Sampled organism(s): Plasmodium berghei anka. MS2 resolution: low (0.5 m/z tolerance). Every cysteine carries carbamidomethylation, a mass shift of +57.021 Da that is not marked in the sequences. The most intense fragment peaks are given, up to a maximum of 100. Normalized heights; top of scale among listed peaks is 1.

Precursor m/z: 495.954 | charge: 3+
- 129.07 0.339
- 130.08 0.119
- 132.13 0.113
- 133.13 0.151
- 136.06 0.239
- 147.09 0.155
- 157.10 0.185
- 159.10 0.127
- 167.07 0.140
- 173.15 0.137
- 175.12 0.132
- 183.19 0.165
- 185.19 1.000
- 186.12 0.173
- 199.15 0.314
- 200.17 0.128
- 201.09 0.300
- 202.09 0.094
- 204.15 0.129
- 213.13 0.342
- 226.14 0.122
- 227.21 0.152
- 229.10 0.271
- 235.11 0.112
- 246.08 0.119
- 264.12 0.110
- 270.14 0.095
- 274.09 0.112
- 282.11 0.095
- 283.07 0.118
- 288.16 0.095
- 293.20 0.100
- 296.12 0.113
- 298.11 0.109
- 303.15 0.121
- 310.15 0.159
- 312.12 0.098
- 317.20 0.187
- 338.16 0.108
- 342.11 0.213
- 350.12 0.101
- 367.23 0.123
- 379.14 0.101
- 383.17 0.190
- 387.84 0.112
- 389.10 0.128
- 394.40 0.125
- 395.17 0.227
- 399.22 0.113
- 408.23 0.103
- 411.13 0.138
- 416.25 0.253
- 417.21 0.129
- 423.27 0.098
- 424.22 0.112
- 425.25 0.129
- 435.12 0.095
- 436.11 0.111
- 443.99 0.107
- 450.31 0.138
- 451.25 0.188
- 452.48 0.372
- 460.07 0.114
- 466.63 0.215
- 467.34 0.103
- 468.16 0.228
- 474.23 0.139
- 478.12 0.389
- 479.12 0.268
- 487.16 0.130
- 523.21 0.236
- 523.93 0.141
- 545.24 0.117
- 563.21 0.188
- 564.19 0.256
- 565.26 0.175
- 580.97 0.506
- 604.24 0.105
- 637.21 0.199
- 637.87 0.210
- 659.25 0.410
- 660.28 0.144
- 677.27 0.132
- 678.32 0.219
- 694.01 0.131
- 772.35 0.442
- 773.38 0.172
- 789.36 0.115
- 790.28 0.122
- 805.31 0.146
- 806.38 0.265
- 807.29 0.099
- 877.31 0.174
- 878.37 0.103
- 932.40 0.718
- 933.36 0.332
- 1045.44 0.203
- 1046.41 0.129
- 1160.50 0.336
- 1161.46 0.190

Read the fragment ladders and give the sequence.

A precursor at m/z 495.954 with charge 3+ means a neutral mass of 1484.840 Da.

Stepping through the y ions from the C-terminus, beginning from water plus a proton (19.018):
y1 147.09: +128.07 = K/Q
y2 303.15: +156.06 = R
y3 416.25: +113.10 = L/I
y4 545.24: +128.99 = E
y5 659.25: +114.01 = N
y6 772.35: +113.10 = L/I
y7 932.40: +160.05 = C(+57.02)
y8 1045.44: +113.04 = L/I
y9 1160.50: +115.06 = D
End of the y ladder to MH+: 325.35 = an open gap

Result: <gap 325.35>DLCLNELR(K/Q), incomplete where a mass is shown. Mass does not tell L from I, so L stands for either.

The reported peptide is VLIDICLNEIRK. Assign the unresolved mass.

VLI accounts for the 325.35 gap (calc. 325.237).
Peptide mass: 1484.838 Da (calculated).

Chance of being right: 0.99
Fragment assignments: a2 185.19, y7 932.40, y9^2+ 580.97, y6 772.35, y5 659.25, b2 213.13, y1-18 129.07, y9 1160.50, y7 M+1 933.36, y3 416.25, y8^2+ 523.21, y7^2+ 466.63, y8 1045.44, y10^2+ 637.21, y9 M+1 1161.46, y6 M+1 773.38, y1 147.09, y5 M+1 660.28, y11^2+ 694.01, y8 M+1 1046.41, y2 303.15, y4 545.24, y3-17 399.22